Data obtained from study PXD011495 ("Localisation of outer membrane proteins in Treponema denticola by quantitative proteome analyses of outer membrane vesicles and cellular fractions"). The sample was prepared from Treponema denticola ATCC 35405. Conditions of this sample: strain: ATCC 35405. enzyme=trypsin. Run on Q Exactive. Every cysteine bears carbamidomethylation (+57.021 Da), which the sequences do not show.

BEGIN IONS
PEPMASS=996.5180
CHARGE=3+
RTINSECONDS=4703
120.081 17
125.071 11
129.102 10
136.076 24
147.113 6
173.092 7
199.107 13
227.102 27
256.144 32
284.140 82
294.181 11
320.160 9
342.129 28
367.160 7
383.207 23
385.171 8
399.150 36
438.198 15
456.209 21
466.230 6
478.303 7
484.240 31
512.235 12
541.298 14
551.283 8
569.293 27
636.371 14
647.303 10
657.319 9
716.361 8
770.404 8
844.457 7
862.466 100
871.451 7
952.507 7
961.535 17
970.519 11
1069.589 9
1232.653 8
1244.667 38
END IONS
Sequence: LADDKNLTVVYPEDGIPWVPEGTAIFK
Probability correct: 99%
Not ruled out: nothing close
Protein match: ABC transporter, periplasmic substrate-binding protein (TDE_0386, Q73QQ7)
Position in protein: 234-260
Taxon: Treponema denticola
Stretches of unproven order: L1-N6, P12-I16, P17-W18, G22-T23, A24-I25
Peak labels: [(120.081, "F immonium"), (129.102, "y1-H2O"), (136.076, "Y immonium"), (147.113, "y1"), (173.092, "internal-TA"), (199.107, "internal-PE-CO"), (227.102, "internal-PE"), (256.144, "internal-PW-CO"), (284.140, "internal-PW"), (294.181, "y2"), (320.160, "b6-H2O^2+"), (342.129, "internal-PED"), (383.207, "y7^2+"), (385.171, "internal-PEGT"), (399.150, "internal-PEDG"), (456.209, "internal-PEGTA"), (478.303, "y4"), (512.235, "internal-PEDGI"), (569.293, "internal-PEGTAI"), (636.371, "y6"), (657.319, "b6"), (770.404, "b7"), (844.457, "y8-H2O"), (862.466, "y8"), (871.451, "b8"), (952.507, "b9-H2O"), (961.535, "y9"), (970.519, "b9"), (1069.589, "b10"), (1232.653, "b11"), (1244.667, "y11")]